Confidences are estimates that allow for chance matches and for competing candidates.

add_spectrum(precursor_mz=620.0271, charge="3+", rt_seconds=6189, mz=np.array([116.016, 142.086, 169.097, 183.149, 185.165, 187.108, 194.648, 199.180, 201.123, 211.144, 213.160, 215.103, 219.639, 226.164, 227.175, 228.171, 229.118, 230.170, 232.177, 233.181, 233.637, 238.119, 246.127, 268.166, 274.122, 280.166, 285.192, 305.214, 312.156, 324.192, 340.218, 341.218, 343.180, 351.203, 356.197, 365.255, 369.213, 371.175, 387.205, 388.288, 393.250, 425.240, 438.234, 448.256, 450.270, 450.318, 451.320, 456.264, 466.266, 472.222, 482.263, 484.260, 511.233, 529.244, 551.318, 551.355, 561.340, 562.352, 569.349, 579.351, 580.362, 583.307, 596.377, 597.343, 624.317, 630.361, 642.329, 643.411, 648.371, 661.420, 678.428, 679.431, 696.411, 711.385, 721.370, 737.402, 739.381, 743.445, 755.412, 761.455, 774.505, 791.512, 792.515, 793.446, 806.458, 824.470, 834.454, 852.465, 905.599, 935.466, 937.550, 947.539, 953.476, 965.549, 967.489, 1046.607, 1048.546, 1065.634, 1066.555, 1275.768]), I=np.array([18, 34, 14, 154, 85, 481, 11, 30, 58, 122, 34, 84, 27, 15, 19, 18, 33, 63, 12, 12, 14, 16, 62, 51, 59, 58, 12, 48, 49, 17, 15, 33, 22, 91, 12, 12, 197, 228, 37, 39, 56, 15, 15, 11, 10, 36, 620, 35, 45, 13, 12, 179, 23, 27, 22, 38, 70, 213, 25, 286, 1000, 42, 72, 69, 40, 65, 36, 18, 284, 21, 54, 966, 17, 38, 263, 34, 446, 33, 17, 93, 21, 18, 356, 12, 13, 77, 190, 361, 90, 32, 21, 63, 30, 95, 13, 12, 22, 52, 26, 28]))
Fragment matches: 451.320: y1 +K(tmtpro); 226.164: y1(2+); 580.362: y2 +E; 679.431: y3 +V; 340.218: y3(2+); 792.515: y4 +I; 905.599: y5 +I; 1065.634: y6 +C(cam); 1275.768: y8 +PL; 215.103: b2 +DV; 312.156: b3 +P; 425.240: b4 +L; 482.263: b5 +G; 583.307: b6 +T; 793.446: b8 +PL; 953.476: b9 +C(cam); 1066.555: b10 +I; 562.352: y2-H2O; 661.420: y3-H2O; 774.505: y4-H2O; 935.466: b9-H2O; 1048.546: b10-H2O; 187.108: a2; 183.149: internal PL-CO; 185.165: internal IV-CO; 199.180: internal II-CO; 201.123: internal VE-CO; 211.144: internal PL; 213.160: internal IV; 227.175: internal II; 229.118: internal VE; 246.127: internal LC(cam)-CO; 268.166: internal PLG; 274.122: internal LC(cam); 369.213: internal PLGT; 371.175: internal PLC(cam); 387.205: internal LC(cam)I; 466.266: internal PLGTP; 472.222: internal TPLC(cam); 484.260: internal PLC(cam)I; 579.351: internal PLGTPL; 597.343: internal PLC(cam)II; 696.411: internal PLC(cam)IIV; 305.214: intact tag
Candidate: DVPLGTPLC(cam)IIVEK(tmtpro)
Match probability: 99%
Precursor mass error: -0.6 ppm
Matched intensity: 65%
From protein: Dihydrolipoyllysine-residue acetyltransferase component of pyruvate dehydrogenase complex, mitochondrial (Dlat, P08461)
Residues the ladder does not order: D1-V2, P7-L8

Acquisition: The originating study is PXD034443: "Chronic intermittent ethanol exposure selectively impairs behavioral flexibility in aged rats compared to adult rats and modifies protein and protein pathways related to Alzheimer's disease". The sample analysed here came from Rattus norvegicus. Proteolytic enzyme: trypsin. The instrument in this experiment was Q Exactive HF.